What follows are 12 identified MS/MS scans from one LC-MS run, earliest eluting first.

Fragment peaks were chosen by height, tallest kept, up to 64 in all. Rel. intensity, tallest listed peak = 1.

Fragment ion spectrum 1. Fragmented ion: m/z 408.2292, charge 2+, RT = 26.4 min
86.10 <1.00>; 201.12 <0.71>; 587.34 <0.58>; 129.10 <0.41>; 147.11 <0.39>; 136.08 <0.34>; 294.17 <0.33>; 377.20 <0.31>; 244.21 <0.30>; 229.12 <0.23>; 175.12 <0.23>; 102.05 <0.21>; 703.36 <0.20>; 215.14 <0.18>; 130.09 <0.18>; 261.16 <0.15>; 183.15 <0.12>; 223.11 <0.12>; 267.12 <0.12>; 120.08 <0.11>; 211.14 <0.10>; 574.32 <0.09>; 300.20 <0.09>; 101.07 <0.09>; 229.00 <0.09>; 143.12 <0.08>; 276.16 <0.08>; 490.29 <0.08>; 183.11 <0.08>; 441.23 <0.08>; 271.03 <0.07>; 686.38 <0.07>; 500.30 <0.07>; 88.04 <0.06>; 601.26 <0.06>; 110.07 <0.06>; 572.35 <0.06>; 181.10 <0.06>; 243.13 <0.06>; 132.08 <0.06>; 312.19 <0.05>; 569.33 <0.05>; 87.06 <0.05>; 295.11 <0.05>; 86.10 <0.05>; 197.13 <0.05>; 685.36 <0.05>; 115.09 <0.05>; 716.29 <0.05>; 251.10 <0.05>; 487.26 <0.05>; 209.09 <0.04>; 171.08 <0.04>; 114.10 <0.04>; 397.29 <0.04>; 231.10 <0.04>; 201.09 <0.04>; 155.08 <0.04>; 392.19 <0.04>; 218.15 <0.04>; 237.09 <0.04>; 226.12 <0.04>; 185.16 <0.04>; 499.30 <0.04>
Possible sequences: {"VEPITEK": 0.99}
Modifications: none | Chemical formula: C36H62N8O13 | Precursor neutral mass: 814.444 Da | Residues whose order the peaks leave open: V1-E2
Ion assignments:
y1 147.11
y2 276.16
y3 377.20
y4 490.29
y5 587.34
y5^2 294.17
b2 229.12
y1-H2O 129.10
y1-NH3 130.09
y5-H2O 569.33
a2 201.12
internal PI-CO 183.15
internal IT-H2O 197.13
internal PI 211.14
internal IT 215.14
internal TE 231.10
internal PIT 312.19
internal EPIT 441.23
Imm-L/I 86.10
Imm-E 102.05

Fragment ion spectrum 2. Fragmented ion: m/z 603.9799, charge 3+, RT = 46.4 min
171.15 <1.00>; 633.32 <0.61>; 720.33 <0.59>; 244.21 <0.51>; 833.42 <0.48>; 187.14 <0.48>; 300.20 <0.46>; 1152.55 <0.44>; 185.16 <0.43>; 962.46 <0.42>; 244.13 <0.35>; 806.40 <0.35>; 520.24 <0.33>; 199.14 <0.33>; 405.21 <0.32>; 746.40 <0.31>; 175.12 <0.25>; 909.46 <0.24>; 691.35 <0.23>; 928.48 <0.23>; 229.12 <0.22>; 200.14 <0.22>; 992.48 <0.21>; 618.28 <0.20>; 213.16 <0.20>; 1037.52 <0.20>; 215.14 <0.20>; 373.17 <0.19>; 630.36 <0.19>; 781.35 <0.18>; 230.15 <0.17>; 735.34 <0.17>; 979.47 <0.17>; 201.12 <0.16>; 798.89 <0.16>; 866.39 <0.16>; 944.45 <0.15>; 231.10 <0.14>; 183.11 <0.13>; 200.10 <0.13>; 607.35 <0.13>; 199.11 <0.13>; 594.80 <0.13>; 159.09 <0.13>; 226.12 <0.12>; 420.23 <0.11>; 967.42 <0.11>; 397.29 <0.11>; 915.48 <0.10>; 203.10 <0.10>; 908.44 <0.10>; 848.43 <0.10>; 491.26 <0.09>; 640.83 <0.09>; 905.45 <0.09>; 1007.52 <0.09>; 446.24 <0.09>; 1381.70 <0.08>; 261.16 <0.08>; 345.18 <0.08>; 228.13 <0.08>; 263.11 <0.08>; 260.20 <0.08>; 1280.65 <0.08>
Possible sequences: {"VVTETKDQYILDTER": 0.99}
Modifications: none | Chemical formula: C78H128N20O29 | Source protein: Myosin heavy chain (EHI_110180, C4LU72) | Position in protein: 67-81 | Taxon: Entamoeba histolytica | Precursor neutral mass: 1808.918 Da | Residues whose order the peaks leave open: T3-E4, T13-E14
Ion assignments:
y1 175.12
y3 405.21
y4 520.24
y5 633.32
y6 746.40
y7 909.46
y8 1037.52
y9 1152.55
y10 1280.65
y10^2 640.83
y11 1381.70
y11^2 691.35
y13^2 806.40
b2 199.14
y7-H2O^2 446.24
a2 171.15
internal TKD 345.18

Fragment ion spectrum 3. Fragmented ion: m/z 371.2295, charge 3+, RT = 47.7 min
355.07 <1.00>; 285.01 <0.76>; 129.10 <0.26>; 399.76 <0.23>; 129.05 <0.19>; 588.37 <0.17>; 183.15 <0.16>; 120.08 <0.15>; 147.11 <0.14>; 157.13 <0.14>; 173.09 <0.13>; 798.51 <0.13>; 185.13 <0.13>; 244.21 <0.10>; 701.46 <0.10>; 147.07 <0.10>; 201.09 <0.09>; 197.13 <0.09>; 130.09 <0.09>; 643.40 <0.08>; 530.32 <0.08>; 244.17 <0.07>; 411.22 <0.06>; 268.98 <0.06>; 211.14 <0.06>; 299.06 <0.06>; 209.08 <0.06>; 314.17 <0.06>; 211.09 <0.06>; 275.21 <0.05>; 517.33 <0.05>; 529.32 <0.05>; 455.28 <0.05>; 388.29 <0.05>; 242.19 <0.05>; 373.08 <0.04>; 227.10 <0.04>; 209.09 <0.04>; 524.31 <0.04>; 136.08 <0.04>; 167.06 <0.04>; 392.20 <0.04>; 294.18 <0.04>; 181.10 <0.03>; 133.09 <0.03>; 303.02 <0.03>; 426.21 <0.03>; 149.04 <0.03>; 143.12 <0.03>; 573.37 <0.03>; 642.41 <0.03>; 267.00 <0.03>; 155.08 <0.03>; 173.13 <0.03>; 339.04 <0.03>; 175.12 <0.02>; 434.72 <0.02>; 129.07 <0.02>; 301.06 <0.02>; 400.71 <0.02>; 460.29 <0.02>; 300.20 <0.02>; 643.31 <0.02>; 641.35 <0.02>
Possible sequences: {"LAEPLAELKK": 0.99}
Modifications: none | Chemical formula: C51H90N12O15 | Source protein: Short chain dehydrogenase family protein (EHI_165070, C4M1Y9) | Position in protein: 83-92 | Taxon: Entamoeba histolytica | Precursor neutral mass: 1110.667 Da | Residues whose order the peaks leave open: L1-A2
Ion assignments:
y1 147.11
y2 275.21
y3 388.29
y4 517.33
y5 588.37
y6 701.46
y7 798.51
y7^2 399.76
b2 185.13
b3 314.17
b4 411.22
b5 524.31
y1-H2O 129.10
y1-NH3 130.09
y8-H2O^2 455.28
a2 157.13

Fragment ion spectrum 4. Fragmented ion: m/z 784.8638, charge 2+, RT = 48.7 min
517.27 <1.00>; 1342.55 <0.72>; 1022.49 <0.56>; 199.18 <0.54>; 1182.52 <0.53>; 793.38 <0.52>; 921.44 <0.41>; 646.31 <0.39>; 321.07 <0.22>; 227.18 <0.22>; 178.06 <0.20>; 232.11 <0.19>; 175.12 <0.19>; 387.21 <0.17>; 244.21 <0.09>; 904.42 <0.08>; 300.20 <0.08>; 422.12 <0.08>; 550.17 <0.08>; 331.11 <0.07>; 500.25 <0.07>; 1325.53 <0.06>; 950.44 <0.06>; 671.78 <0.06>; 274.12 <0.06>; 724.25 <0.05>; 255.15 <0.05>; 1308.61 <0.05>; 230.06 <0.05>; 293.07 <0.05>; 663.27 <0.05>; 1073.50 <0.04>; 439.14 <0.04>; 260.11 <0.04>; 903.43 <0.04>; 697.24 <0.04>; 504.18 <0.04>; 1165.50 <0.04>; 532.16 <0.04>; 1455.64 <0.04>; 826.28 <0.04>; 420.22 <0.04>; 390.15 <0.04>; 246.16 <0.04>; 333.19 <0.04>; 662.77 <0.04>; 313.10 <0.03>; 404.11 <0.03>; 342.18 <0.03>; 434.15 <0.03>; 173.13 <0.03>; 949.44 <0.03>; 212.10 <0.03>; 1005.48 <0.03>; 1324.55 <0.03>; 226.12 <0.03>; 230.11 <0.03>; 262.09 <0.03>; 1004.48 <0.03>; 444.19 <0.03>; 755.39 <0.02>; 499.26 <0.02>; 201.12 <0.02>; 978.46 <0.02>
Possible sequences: {"IIC[+57.0215]C[+57.0215]TQFEPSSAR": 0.99}
Modifications: carbamidomethylation on C3 and carbamidomethylation on C4 | Chemical formula: C65H105N19O22S2 | Source protein: Aminopeptidase (EHI_008380, C4M0L4) | Position in protein: 120-132 | Taxon: Entamoeba histolytica | Precursor neutral mass: 1567.713 Da | Residues whose order the peaks leave open: none
Ion assignments:
y1 175.12
y2 246.16
y3 333.19
y4 420.22
y5 517.27
y6 646.31
y7 793.38
y8 921.44
y9 1022.49
y10 1182.52
y11 1342.55
y11^2 671.78
y12 1455.64
b2 227.18
b3 387.21
y5-H2O 499.26
y5-NH3 500.25
y8-H2O 903.43
y8-NH3 904.42
y9-H2O 1004.48
y10-NH3 1165.50
y11-H2O 1324.55
y11-NH3 1325.53
y11-H2O^2 662.77
y11-NH3^2 663.27
a2 199.18
internal TQ-H2O 212.10
internal TQ 230.11
internal C[+57.0215]T 262.09
internal IC[+57.0215] 274.12
internal C[+57.0215]C[+57.0215]-CO 293.07
internal C[+57.0215]C[+57.0215] 321.07
internal C[+57.0215]TQ 390.15
internal C[+57.0215]C[+57.0215]T-H2O 404.11
internal C[+57.0215]C[+57.0215]T 422.12
internal IC[+57.0215]C[+57.0215] 434.15
internal C[+57.0215]C[+57.0215]TQ 550.17
y9-H2O isotope 1005.48

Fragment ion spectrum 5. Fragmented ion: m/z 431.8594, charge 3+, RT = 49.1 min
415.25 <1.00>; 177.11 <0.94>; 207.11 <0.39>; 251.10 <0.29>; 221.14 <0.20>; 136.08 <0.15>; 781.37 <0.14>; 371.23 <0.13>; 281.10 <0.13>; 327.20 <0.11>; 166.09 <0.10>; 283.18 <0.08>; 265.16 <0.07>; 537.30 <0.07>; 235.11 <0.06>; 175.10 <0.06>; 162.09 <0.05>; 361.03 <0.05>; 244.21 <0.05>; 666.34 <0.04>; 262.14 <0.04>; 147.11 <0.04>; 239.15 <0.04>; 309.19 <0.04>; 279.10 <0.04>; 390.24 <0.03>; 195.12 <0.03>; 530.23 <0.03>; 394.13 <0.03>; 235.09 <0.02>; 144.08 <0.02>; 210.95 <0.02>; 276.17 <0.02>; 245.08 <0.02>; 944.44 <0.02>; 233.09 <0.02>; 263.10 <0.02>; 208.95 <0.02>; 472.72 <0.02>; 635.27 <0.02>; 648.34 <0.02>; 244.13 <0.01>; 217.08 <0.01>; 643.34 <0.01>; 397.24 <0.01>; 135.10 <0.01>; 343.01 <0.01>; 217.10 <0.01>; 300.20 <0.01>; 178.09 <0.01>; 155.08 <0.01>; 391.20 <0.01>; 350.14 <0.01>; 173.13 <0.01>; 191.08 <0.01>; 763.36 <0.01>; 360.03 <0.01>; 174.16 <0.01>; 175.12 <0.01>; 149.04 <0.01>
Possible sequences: {"SFDYDEFKDK": 0.99}
Modifications: none | Chemical formula: C59H80N12O21 | Source protein: Cortexillin, putative (EHI_104560, B1N341) | Position in protein: 183-192 | Taxon: Entamoeba histolytica | Precursor neutral mass: 1292.556 Da | Residues whose order the peaks leave open: S1-F2
Ion assignments:
y1 147.11
y2 262.14
y3 390.24
y4 537.30
y5 666.34
y6 781.37
y7 944.44
y7^2 472.72
y8^2 530.23
b2 235.11
b3 350.14
y2-H2O 244.13
y5-H2O 648.34
y6-H2O 763.36
b2-H2O 217.10
a2 207.11
internal FKD 391.20
internal DYD 394.13
Imm-Y 136.08

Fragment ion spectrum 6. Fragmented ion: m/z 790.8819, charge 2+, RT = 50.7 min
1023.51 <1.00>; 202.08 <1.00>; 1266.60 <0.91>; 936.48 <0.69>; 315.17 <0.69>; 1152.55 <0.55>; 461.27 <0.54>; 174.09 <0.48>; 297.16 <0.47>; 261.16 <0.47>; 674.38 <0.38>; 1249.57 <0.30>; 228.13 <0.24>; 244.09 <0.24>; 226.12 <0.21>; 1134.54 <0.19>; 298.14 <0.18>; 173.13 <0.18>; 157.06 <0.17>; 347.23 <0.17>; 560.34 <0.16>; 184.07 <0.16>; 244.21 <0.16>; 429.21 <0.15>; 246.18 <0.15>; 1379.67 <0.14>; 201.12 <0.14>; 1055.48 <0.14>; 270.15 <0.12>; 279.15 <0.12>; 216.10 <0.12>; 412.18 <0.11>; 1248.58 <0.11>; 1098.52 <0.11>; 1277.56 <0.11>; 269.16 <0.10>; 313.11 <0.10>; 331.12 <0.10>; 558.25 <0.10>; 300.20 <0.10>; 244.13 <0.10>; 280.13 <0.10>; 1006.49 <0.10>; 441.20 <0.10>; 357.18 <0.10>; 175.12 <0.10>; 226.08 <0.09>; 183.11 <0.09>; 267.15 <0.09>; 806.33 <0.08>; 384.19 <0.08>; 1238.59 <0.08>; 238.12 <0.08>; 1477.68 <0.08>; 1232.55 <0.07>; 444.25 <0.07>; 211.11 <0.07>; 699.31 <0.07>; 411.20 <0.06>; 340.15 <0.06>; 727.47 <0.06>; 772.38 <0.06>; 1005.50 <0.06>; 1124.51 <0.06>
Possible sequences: {"NSLNESFDNVNTVK": 0.99}
Modifications: none | Chemical formula: C66H105N19O26 | Precursor neutral mass: 1579.749 Da | Residues whose order the peaks leave open: N1-S2, F7-D8, V13-K14
Ion assignments:
y2 246.18
y3 347.23
y4 461.27
y5 560.34
y6 674.38
y8 936.48
y9 1023.51
y10 1152.55
y11 1266.60
y12 1379.67
b2 202.08
b3 315.17
b4 429.21
b5 558.25
y4-NH3 444.25
y7-NH3 772.38
y9-H2O 1005.50
y9-NH3 1006.49
y10-H2O 1134.54
y11-H2O 1248.58
y11-NH3 1249.57
b2-H2O 184.07
b3-H2O 297.16
b3-NH3 298.14
b4-H2O 411.20
b4-NH3 412.18
a2 174.09
internal SL-CO 173.13
internal SL-H2O 183.11
internal SL 201.12
internal NT 216.10
internal NE-H2O 226.08
internal LN 228.13
internal NE 244.09
internal NES-H2O 313.11
internal NES 331.12
internal LNE 357.18

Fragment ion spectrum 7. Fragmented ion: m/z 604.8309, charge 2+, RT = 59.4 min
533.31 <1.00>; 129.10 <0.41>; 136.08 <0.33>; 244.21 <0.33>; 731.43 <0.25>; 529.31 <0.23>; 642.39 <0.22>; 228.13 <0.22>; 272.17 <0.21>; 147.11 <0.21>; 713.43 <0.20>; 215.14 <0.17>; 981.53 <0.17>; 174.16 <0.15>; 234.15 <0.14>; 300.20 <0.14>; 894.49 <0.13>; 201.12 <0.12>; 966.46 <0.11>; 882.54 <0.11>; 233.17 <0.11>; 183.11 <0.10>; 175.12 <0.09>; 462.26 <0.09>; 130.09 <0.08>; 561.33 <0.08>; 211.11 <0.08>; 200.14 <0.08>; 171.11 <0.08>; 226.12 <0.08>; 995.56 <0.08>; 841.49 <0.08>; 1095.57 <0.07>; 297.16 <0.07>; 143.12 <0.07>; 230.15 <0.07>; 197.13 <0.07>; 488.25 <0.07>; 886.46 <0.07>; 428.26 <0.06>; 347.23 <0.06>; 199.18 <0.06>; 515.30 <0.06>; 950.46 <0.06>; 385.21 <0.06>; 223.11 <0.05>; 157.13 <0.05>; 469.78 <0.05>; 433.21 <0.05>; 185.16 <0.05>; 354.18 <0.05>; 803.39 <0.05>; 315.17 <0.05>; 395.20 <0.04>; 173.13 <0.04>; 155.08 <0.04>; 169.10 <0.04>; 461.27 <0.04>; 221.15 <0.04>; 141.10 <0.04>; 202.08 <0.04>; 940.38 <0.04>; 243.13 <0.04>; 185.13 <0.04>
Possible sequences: {"LNSYGLVDISK": 0.99}
Modifications: none | Chemical formula: C54H89N13O18 | Precursor neutral mass: 1207.647 Da | Residues whose order the peaks leave open: G5-L6
Ion assignments:
y1 147.11
y2 234.15
y3 347.23
y4 462.26
y5 561.33
y7 731.43
y8 894.49
y9 981.53
y10 1095.57
b2 228.13
b3 315.17
y1-H2O 129.10
y1-NH3 130.09
b2-NH3 211.11
b3-H2O 297.16
a2 200.14
internal GLVD 385.21
Imm-Y 136.08

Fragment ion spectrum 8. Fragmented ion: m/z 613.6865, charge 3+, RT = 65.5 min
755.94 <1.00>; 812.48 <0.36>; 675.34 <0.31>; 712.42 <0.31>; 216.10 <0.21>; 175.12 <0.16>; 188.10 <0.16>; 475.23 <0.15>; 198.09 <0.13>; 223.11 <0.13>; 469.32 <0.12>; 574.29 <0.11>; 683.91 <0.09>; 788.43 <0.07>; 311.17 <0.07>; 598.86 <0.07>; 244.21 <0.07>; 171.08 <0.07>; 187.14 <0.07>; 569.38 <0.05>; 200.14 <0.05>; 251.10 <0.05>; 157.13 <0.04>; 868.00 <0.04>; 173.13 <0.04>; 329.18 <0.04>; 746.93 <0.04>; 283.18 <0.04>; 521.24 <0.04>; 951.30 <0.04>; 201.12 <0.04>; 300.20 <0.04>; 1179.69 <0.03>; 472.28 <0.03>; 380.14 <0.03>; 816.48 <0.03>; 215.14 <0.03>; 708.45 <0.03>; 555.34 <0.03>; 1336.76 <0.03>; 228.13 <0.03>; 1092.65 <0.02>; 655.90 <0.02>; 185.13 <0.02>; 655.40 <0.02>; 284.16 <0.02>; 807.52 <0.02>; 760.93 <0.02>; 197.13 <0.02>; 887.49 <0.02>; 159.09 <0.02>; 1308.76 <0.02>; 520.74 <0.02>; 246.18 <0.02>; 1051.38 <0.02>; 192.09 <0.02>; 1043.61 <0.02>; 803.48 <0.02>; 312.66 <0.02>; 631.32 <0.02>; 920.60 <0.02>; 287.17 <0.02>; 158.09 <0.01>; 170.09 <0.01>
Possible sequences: {"NTISGGLSGDLVRPIAIR": 0.99}
Modifications: none | Chemical formula: C79H139N25O25 | Source protein: dihydropyrimidine dehydrogenase (NADP(+)) (EHI_012980, C4LX69) | Position in protein: 674-691 | Taxon: Entamoeba histolytica | Precursor neutral mass: 1838.038 Da | Residues whose order the peaks leave open: N1-T2, G9-D10, L11-R13, P14-I17
Ion assignments:
y1 175.12
y5 569.38
y8^2 469.32
y10^2 555.34
y11^2 598.86
y12^2 655.40
y13^2 683.91
y14^2 712.42
y15^2 755.94
y16^2 812.48
b2 216.10
b3 329.18
y1-NH3 158.09
y6-NH3 708.45
y7-NH3 807.52
y8-NH3 920.60
y10-NH3 1092.65
y11-NH3 1179.69
y15-H2O^2 746.93
y16-H2O^2 803.48
b2-H2O 198.09
b3-H2O 311.17
a2 188.10
internal IA-CO 157.13
internal IS-CO 173.13
internal IA 185.13
internal TI-CO 187.14
internal TI-H2O 197.13
internal IS 201.12
internal TI 215.14
internal GGL 228.13
y12^2 isotope 655.90

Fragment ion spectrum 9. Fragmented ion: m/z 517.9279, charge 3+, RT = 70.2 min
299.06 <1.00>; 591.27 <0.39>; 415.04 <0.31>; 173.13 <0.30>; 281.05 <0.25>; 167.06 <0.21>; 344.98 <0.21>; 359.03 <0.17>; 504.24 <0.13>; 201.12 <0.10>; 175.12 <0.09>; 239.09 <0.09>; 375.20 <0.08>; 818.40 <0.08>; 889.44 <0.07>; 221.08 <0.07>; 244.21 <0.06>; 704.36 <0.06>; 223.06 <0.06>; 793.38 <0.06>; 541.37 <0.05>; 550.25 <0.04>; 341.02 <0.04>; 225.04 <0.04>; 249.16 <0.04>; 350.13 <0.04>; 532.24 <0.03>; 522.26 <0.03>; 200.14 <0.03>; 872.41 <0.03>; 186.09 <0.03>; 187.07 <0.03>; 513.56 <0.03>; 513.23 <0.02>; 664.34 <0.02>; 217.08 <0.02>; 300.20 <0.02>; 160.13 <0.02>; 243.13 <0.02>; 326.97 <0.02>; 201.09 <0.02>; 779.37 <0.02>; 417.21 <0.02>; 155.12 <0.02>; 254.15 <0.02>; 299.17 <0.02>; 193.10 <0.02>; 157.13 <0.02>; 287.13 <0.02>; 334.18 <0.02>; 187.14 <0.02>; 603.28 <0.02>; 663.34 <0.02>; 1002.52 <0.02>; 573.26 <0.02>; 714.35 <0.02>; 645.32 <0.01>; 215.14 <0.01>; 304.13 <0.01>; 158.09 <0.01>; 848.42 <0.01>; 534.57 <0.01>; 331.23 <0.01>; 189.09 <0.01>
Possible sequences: {"SLEGYIANISEAER": 0.99}
Modifications: none | Chemical formula: C66H106N18O25 | Source protein: Calponin homology domain protein, putative (EHI_199000, C4LWU6) | Position in protein: 342-355 | Taxon: Entamoeba histolytica | Precursor neutral mass: 1550.762 Da | Residues whose order the peaks leave open: S1-L2, E3-Y5, A12-E13
Ion assignments:
y1 175.12
y3 375.20
y4 504.24
y5 591.27
y6 704.36
y7 818.40
y8 889.44
y9 1002.52
b2 201.12
b5 550.25
b6 663.34
b8 848.42
y1-NH3 158.09
y2-NH3 287.13
y5-H2O 573.26
y8-NH3 872.41
b5-H2O 532.24
b6-H2O 645.32
a2 173.13
a5 522.26
internal IAN 299.17
internal GYI 334.18
internal EGY 350.13

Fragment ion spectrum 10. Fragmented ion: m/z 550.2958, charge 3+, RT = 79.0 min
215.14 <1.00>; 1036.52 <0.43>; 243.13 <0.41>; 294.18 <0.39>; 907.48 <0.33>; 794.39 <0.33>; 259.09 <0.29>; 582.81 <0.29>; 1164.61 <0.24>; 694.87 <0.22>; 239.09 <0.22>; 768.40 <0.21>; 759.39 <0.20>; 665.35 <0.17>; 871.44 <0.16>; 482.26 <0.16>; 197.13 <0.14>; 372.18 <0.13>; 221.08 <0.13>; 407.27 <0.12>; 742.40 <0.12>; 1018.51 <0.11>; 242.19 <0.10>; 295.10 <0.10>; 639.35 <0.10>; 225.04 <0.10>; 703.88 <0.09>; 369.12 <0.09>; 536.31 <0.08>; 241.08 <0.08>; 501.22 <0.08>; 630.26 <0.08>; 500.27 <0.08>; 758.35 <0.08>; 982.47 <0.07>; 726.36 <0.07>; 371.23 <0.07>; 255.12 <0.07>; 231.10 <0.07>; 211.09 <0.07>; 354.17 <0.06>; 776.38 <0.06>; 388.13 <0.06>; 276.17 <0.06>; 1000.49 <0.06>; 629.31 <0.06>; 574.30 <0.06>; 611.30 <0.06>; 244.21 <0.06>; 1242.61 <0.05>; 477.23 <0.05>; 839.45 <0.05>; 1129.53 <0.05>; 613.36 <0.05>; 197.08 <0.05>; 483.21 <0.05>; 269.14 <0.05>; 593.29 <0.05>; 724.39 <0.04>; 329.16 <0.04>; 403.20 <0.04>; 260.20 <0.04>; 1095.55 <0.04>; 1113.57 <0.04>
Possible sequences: {"LEEIKEIEEEIFK": 0.99}
Modifications: none | Chemical formula: C75H121N15O26 | Source protein: ubiquitinyl hydrolase 1 (EHI_045440, C4LTF7) | Position in protein: 1384-1396 | Taxon: Entamoeba histolytica | Precursor neutral mass: 1647.866 Da | Residues whose order the peaks leave open: F12-K13
Ion assignments:
y2 294.18
y3 407.27
y4 536.31
y5 665.35
y6 794.39
y7 907.48
y8 1036.52
y9 1164.61
y9^2 582.81
y10^2 639.35
y11^2 703.88
y12^2 768.40
b2 243.13
b3 372.18
b5 613.36
b6 742.40
b9 1113.57
b10 1242.61
y2-H2O 276.17
y6-H2O 776.38
y8-H2O 1018.51
y9-NH3^2 574.30
y11-H2O^2 694.87
y12-H2O^2 759.39
b3-H2O 354.17
b6-H2O 724.39
b9-H2O 1095.55
a2 215.14
internal EE-CO 231.10
internal EE-H2O 241.08
internal IK 242.19
internal EE 259.09
internal EIK 371.23
internal EEE 388.13
internal EEIK 500.27
internal EIEE 501.22

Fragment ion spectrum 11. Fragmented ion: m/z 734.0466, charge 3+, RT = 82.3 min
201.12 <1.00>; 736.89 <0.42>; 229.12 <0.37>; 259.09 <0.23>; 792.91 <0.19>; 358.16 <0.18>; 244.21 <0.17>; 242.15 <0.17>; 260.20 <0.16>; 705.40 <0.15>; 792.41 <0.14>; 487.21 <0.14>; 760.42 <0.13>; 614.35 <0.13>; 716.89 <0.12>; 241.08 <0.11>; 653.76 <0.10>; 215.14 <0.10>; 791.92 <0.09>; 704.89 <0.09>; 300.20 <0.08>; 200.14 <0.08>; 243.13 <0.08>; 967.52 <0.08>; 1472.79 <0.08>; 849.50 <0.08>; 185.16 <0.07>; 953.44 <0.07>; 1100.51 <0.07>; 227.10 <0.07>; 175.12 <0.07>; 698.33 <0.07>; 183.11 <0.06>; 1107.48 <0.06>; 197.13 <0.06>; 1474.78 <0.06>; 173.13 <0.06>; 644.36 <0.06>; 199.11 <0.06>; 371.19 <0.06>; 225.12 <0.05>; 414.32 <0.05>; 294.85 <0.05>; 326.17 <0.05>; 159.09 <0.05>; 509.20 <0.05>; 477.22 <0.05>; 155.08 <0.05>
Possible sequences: {"DLEEIQPEM[+15.9949]LHSLEFILK": 0.90}
Modifications: oxidation on M9 | Chemical formula: C99H158N22O32S | Source protein: HECT-type E3 ubiquitin transferase (EHI_011530, C4M9I9) | Position in protein: 438-455 | Taxon: Entamoeba histolytica | Precursor neutral mass: 2199.118 Da | Residues whose order the peaks leave open: D1-L2, I5-Q6, P7-H11, S12-I16, L17-K18
Ion assignments:
y2 260.20
y7 849.50
y12 1472.79
y12^2 736.89
b2 229.12
b3 358.16
b4 487.21
y12-CH4SO^2 704.89
y13-H2O^2 791.92
y13-NH3^2 792.41
a2 201.12
internal PE-CO 199.11
internal LE-CO 215.14
internal LE-H2O 225.12
internal PE 227.10
internal EE-H2O 241.08
internal IQ 242.15
internal LE 243.13
internal EE 259.09
internal EIQ 371.19
y12-CH4SO^2 isotope 705.40
y13-NH3^2 isotope 792.91

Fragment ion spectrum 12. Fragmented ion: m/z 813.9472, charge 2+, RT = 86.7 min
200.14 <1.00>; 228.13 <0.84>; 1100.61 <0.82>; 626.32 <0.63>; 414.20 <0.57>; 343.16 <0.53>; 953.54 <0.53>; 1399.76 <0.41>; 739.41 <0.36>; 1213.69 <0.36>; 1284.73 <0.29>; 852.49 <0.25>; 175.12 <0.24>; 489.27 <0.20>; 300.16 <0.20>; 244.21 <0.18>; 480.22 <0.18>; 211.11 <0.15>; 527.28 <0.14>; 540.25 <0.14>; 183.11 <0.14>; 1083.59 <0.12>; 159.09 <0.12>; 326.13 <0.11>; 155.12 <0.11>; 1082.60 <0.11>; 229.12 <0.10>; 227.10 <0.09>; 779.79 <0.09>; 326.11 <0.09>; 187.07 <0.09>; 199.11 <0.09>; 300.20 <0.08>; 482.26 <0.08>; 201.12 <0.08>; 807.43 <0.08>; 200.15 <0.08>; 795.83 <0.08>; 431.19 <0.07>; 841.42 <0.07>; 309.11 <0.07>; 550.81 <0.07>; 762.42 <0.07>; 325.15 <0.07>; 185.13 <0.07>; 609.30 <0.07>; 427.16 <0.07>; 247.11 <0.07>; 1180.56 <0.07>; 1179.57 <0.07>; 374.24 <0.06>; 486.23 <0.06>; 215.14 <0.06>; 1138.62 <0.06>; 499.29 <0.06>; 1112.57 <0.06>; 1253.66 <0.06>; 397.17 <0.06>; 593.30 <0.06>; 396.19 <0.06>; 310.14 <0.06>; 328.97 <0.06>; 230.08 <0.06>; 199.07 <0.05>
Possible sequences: {"NLDALFTLIHDNLK": 0.99}
Modifications: none | Chemical formula: C74H119N19O22 | Source protein: RWD domain-containing protein (EHI_128150, C4M533) | Position in protein: 108-121 | Taxon: Entamoeba histolytica | Precursor neutral mass: 1625.880 Da | Residues whose order the peaks leave open: N1-L2, N12-K14
Ion assignments:
y3 374.24
y4 489.27
y5 626.32
y6 739.41
y7 852.49
y8 953.54
y9 1100.61
y9^2 550.81
y10 1213.69
y11 1284.73
y12 1399.76
b2 228.13
b3 343.16
b4 414.20
b5 527.28
b10 1138.62
b11 1253.66
y5-NH3 609.30
y9-H2O 1082.60
y9-NH3 1083.59
b2-NH3 211.11
b3-H2O 325.15
b3-NH3 326.13
b4-H2O 396.19
b4-NH3 397.17
a2 200.14
a5 499.29
internal AL 185.13
internal DA 187.07
internal LD-CO 201.12
internal TL 215.14
internal LD 229.12
internal DN 230.08
internal LDA 300.16
internal IHDN 480.22

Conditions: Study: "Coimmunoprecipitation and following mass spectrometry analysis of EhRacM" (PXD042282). The sample comes from Entamoeba histolytica HM-1:IMSS. Recorded for this sample: strain: HM-1:IMSS; material: trophozoites; genotype: HA-EhRacM overexpression; treatment: DSP crosslinking; medium: BIS medium; extract: anti-HA co-immunoprecipitation eluate. Cleavage enzyme: trypsin. The peptides were measured on Orbitrap Fusion Lumos.